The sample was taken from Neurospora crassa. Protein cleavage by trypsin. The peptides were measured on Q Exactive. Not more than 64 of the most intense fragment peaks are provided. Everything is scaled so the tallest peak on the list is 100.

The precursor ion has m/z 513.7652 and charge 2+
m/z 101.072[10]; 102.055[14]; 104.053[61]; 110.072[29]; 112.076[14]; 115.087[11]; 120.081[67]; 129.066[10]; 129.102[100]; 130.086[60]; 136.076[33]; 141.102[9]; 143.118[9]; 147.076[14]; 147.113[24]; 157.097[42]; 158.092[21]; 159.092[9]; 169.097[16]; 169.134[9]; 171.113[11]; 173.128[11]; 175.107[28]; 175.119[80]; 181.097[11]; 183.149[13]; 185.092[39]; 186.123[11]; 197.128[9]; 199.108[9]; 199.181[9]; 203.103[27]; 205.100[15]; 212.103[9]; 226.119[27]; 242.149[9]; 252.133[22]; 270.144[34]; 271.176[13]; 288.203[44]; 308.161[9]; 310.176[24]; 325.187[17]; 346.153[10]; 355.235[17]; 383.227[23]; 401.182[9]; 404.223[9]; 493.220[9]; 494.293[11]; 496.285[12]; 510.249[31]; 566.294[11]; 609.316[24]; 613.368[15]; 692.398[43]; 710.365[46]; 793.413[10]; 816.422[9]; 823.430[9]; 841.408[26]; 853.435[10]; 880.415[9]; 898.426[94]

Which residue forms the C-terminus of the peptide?
Arginine, written R.

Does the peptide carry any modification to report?
The answer is no.

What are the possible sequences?
KGMTVFMGR - firm

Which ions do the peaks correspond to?
104.053 imm(M), 120.081 imm(F), 158.092 y1-NH3, 169.097 b2-NH3, 175.119 y1, 186.123 b2, 346.153 y3-NH3, 401.182 b4-NH3, 493.220 y4-NH3, 510.249 y4, 609.316 y5, 710.365 y6, 841.408 y7, 880.415 y8-H2O, 898.426 y8

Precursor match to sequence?
The calculated m/z is 513.7648, so the error is +0.8 ppm.